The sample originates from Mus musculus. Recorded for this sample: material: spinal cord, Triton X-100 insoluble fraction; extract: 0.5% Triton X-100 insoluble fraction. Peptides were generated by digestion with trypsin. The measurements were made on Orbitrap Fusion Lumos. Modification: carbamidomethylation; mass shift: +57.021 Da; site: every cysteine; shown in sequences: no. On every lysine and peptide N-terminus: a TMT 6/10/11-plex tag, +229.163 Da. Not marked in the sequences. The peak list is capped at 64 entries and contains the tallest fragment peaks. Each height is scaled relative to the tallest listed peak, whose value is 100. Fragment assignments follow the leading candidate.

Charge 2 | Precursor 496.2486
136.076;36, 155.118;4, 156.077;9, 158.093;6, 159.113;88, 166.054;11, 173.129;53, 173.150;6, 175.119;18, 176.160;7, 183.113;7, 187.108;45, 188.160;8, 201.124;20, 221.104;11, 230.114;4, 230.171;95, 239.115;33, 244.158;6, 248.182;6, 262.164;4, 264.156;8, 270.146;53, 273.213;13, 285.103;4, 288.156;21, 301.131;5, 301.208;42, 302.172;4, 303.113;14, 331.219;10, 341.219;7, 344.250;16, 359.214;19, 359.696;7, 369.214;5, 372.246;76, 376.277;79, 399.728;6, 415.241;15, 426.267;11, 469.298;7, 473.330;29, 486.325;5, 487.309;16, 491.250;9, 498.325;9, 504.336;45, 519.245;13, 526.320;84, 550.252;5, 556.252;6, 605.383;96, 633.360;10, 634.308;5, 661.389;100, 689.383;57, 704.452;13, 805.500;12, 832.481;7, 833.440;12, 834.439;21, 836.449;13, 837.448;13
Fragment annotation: [(166.054, "y1+ +M[+15.9949]"), (303.113, "y2+ +H"), (301.208, "b1+ +A"), (372.246, "b2+ +A"), (469.298, "b3+ +P"), (526.320, "b4+ +G"), (689.383, "b5+ +Y"), (239.115, "y2-CH4SO+"), (285.103, "y2-H2O+"), (556.252, "y5-CH4SO+"), (273.213, "a1+"), (344.250, "a2+"), (498.325, "a4+"), (661.389, "a5+"), (136.076, "imm(Y)"), (230.171, "whole tag")]
Candidate sequences: {"AAPGYHM[+15.9949]": 0.90, "AAPGYH[+15.9949]M": 0.10}
The site of the modification is ambiguous.
Elemental formula: C41[13C]4H67N10[15N]O12S
Matched intensity: 41%
Bond coverage: 6 of 6
Cleavage: one end was not made by the enzyme
Order taken from the database: none